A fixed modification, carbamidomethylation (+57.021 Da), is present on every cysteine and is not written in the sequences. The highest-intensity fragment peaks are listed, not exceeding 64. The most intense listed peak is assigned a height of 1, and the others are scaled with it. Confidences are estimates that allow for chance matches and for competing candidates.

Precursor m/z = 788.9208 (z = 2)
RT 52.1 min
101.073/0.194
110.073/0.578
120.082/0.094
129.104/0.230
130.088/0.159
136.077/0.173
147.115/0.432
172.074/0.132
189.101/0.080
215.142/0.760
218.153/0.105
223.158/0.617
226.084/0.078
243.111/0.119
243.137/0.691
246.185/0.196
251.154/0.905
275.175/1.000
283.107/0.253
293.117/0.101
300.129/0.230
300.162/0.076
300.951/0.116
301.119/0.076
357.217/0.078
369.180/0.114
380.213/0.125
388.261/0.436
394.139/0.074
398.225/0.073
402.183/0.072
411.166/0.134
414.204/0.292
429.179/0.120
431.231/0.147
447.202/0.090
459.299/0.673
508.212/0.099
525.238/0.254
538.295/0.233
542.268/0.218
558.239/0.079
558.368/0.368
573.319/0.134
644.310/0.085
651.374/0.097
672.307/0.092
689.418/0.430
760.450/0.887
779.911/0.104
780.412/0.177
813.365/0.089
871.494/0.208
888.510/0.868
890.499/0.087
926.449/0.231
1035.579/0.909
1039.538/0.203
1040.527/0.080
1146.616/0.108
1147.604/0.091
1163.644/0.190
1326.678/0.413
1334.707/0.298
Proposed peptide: HLFDNDALIYEVK
Confidence: highly likely
Modifications: none
Elemental formula: C73H109N17O22
Calculated monoisotopic mass: 1575.7933 Da
Mass error: +21.4 ppm
Share of listed intensity explained: 31%
Cleavages seen: 7 of 12
Protein: Aldose 1-epimerase family protein (RAK27_17895, A0AAW9KA81)
Position in protein: 199-211
Neutral mass: 1575.827 Da
Order not fixed by the main ion series: H1-L2, D4-A7, Y10-E11
Fragment matches: 110.073 is imm. H | 120.082 is imm. F | 129.104 is y1-H2O | 130.088 is y1-NH3 | 136.077 is imm. Y | 147.115 is y1 | 223.158 is a2 | 246.185 is y2 | 251.154 is b2 | 301.119 is int. NDA | 357.217 is y3-H2O | 380.213 is b3-H2O | 398.225 is b3 | 538.295 is y4 | 651.374 is y5 | 779.911 is prec-H2O 2+ | 780.412 is prec-H2O 2+ M+1 | 813.365 is b7 | 926.449 is b8 | 1039.538 is b9 | 1326.678 is y11
Looks chimeric with: LEGNQFQAMVAIGAK/2 at m/z 788.91, with 218.153 is y2 | 243.137 is b2 | 275.175 is y3 | 300.162 is b3 | 388.261 is y4 | 414.204 is b4 | 459.299 is y5 | 542.268 is b5 | 558.368 is y6 | 760.450 is y8 | 888.510 is y9 | 1035.579 is y10 | 1163.644 is y11 | 1334.707 is y13

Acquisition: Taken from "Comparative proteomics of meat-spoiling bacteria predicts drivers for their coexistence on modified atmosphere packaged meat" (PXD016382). Cleaved with trypsin. How were the spectra acquired? On Q Exactive HF-X, using HCD.